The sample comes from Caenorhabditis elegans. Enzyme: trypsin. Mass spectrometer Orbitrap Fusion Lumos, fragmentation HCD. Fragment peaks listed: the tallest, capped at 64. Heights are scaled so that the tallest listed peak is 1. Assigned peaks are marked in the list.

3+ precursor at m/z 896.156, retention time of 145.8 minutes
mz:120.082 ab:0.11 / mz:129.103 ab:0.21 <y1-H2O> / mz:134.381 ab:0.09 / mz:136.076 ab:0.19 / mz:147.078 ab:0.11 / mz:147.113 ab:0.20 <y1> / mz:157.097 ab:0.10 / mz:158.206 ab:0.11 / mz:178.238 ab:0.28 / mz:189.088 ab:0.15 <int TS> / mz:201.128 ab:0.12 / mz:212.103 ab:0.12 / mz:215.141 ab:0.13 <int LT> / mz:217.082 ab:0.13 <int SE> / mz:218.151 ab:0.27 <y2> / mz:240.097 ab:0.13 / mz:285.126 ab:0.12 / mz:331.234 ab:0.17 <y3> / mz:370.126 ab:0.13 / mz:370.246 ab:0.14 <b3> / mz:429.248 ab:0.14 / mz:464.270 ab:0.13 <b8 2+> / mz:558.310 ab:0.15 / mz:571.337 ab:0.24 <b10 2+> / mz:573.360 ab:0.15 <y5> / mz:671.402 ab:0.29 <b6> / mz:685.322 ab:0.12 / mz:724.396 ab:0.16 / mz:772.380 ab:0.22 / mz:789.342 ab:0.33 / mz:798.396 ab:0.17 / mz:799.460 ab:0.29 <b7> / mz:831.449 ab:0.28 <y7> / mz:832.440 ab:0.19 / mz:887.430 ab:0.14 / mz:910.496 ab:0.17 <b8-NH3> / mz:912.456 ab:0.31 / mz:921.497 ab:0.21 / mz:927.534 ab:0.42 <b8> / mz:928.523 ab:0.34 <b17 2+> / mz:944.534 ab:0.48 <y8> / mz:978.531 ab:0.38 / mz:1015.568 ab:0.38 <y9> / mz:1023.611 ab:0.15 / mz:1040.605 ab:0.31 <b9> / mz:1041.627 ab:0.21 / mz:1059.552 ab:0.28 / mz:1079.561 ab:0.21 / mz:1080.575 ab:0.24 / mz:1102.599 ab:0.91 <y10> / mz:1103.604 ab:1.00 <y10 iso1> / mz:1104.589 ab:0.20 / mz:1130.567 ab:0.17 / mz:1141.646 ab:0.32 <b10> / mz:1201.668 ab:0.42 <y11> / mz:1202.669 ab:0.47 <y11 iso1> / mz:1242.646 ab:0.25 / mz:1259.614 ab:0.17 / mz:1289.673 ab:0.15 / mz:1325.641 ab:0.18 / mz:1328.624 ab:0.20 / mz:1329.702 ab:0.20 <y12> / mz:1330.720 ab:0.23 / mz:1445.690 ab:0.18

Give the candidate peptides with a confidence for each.
1) KIQTSLQQLTSEQVSALEEELLAK (99%)
Likely also present: ERLPWTEFAESVYTGPTTQFLSK [z=3] - b7 at 912.46 | y9 at 978.53 | b9 at 1130.57 | b10 at 1259.61